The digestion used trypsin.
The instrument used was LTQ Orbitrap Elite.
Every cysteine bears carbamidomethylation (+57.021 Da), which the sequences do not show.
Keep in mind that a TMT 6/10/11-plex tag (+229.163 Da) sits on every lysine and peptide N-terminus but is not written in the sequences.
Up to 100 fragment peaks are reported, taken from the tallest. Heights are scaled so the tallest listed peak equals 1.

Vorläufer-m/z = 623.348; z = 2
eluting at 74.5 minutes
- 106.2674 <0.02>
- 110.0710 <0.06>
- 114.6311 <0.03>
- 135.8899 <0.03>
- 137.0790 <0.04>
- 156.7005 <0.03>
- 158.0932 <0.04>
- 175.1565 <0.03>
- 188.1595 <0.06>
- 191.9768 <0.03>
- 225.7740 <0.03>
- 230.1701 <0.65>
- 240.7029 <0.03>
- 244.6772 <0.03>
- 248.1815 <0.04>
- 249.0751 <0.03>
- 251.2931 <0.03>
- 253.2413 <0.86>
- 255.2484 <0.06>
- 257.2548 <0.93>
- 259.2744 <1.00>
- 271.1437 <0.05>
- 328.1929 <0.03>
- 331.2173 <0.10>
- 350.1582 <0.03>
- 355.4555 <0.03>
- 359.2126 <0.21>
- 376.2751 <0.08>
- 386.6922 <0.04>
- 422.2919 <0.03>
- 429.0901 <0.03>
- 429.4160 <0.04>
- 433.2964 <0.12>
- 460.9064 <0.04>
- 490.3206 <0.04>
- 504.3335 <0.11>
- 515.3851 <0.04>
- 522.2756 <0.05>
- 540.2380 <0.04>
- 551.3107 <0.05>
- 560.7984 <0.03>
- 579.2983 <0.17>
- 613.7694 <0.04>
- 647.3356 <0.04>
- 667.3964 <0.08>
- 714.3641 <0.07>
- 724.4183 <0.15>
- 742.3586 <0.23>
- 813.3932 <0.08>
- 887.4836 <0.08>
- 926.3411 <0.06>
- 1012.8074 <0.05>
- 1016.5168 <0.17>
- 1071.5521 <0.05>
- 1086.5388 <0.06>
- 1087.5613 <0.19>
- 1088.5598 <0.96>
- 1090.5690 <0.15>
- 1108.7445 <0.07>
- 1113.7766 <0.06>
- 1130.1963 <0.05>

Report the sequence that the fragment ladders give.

At charge 2+, a precursor m/z of 623.348 gives a neutral mass of 1244.681 Da.

Stepping through the y ions from the C-terminus, beginning from water plus a proton (19.018):
y1 376.2751: +357.2573 = K(+229.16)
y2 433.2964: +57.0213 = G
y3 504.3335: +71.0371 = A
y4 667.3964: +163.0629 = Y
y5 724.4183: +57.0219 = G
y6 887.4836: +163.0653 = Y
Between the last y ion and the whole peptide (MH+): 358.21 = E with the terminal +229.16

Reading the b ions from the N-terminus, with a proton (1.007) as the start:
b1 359.2126: +358.2053 = E with the terminal +229.16
b2 522.2756: +163.0630 = Y
b3 579.2983: +57.0227 = G
b4 742.3586: +163.0603 = Y
b5 813.3932: +71.0346 = A
From the last b ion to the whole peptide (MH+ - H2O): 414.28 = a gap that could be G + K(+229.16)

The spectrum is assigned to EYGYAGK, calculated mass 1244.681 Da.

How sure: 99%
Matched peaks: 376.28 y(1), 433.30 y(2), 504.33 y(3), 667.40 y(4), 724.42 y(5), 887.48 y(6), 359.21 b(1), 522.28 b(2), 579.30 b(3), 742.36 b(4), 813.39 b(5), 331.22 a(1), 714.36 a(4), 230.17 tag ion